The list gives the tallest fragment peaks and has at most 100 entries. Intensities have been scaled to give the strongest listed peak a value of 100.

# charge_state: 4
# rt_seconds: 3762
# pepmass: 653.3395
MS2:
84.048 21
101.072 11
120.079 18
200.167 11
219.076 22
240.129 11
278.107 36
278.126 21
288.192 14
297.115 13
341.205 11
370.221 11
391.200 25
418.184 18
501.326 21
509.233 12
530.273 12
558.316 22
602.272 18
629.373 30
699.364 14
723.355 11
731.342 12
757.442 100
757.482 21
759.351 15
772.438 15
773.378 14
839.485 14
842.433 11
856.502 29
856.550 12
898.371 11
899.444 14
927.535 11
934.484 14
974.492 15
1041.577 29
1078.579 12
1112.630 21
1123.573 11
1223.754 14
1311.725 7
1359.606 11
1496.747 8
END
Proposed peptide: YNILAQSGSFAM[Oxidation]AQANAVQQNVLR, probability 0.90
PTMs: oxidation on M12; Calculated monoisotopic mass: 2609.3020 Da; Error: +10.3 ppm; Matched intensity: 38%; Bonds covered: 8 of 23; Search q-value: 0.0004; Source protein: Flagellin B (flaB, Q07911); Location: 488-511; Taxon: Helicobacter pylori; Measured neutral mass: 2609.329 Da; Residues the ladder does not order: Y1-I3, L4-M12, A13-Q14, Q20-R24
Fragment annotation:
101.072 → imm Q
120.079 → imm F
391.200 → b_3
629.373 → y_5
757.442 → y_6
773.378 → b_7-NH3
839.485 → y_7-NH3
856.502 → y_7
927.535 → y_8
1041.577 → y_9
1112.630 → y_10
1311.725 → y_12

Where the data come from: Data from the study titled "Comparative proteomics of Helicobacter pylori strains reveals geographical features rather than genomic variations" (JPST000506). Recorded for this sample: organism: Helicobacter pylori. Digestion was done with trypsin.